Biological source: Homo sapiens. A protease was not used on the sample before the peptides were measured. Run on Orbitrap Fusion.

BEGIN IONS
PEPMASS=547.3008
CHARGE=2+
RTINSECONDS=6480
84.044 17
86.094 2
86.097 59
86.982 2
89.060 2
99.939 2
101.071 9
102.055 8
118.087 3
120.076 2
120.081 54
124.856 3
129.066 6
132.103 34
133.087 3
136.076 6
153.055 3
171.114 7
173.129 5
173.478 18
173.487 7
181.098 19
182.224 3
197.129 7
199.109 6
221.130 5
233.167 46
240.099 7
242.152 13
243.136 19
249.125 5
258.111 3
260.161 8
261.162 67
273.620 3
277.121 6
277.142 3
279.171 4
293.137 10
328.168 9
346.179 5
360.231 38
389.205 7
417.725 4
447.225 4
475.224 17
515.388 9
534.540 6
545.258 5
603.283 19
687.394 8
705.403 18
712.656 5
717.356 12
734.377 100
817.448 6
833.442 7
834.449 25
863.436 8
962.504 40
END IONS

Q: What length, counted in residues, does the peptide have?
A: Peptide length = 9 residues.

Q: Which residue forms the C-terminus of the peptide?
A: Leucine or isoleucine (L/I)

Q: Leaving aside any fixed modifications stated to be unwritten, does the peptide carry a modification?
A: Negative.

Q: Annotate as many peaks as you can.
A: 84.044 = imm(E-H2O), 86.097 = imm(L/I), 101.071 = imm(Q), 102.055 = imm(E), 120.081 = imm(F), 132.103 = y1, 171.114 = internal PT-CO, 181.098 = internal PT-H2O, 197.129 = internal VP, 199.109 = internal PT, 221.130 = internal TF-CO, 233.167 = a2, 240.099 = internal EQ-H2O, 242.152 = y2-H2O, 243.136 = y2-NH3, 249.125 = internal TF, 258.111 = internal EQ, 260.161 = y2, 261.162 = b2, 277.121 = internal FE, 328.168 = internal PTF-H2O, 346.179 = internal PTF, 360.231 = b3, 389.205 = y3, 475.224 = internal PTFE, 603.283 = internal PTFEQ, 687.394 = b6-H2O, 705.403 = b6, 717.356 = y6-NH3, 734.377 = y6, 833.442 = y7, 834.449 = b7, 962.504 = b8

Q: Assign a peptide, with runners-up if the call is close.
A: FLVPTFEQL - confident